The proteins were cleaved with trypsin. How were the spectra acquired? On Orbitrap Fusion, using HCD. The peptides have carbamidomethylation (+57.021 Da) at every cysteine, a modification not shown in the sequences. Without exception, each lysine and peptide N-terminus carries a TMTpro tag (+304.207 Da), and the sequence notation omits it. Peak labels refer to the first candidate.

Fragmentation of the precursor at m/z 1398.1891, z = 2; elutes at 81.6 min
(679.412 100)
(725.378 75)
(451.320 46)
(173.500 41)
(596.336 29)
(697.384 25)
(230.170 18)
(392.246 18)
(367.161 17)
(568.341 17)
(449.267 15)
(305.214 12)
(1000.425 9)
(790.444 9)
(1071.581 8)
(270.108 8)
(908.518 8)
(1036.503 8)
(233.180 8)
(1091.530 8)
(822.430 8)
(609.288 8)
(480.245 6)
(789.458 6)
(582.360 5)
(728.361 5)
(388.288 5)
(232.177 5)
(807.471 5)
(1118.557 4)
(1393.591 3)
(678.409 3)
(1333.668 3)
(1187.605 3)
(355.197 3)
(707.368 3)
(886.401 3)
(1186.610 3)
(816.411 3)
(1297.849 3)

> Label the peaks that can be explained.
| m/z | ion |
|---|---|
| 451.320 | y1 +K |
| 582.360 | y2 +M |
| 679.412 | y3 +P |
| 807.471 | y4 +Q |
| 908.518 | y5 +T |
| 1071.581 | y6 +Y |
| 1186.610 | y7 +D |
| 392.246 | b1 +S |
| 449.267 | b2 +G |
| 596.336 | b3 +F |
| 725.378 | b4 +E |
| 822.430 | b5 +P |
| 1091.530 | b8 +PGD |
| 1333.668 | b10 +IE |
| 789.458 | y4-H2O |
| 790.444 | y4-NH3 |
| 707.368 | b4-H2O |
| 568.341 | a3 |
| 697.384 | a4 |
| 270.108 | internal PGD |
| 367.161 | internal PPGD |
| 480.245 | internal PPGDI |
| 609.288 | internal PPGDIE |
| 305.214 | cleaved tag |
| 1187.605 | y7 iso1 |

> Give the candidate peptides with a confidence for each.
1. SGFEPPGDIEFEDYTQPMK, very strong, 99%

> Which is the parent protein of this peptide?
Formin-binding protein 1 (Fnbp1, Q8R511), residues 274 to 292.

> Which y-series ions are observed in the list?
y1, y2, y3, y4, y5, y6 and y7.

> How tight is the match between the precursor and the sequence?
Referenced to the computed m/z of 1398.1901, the error is -0.7 ppm.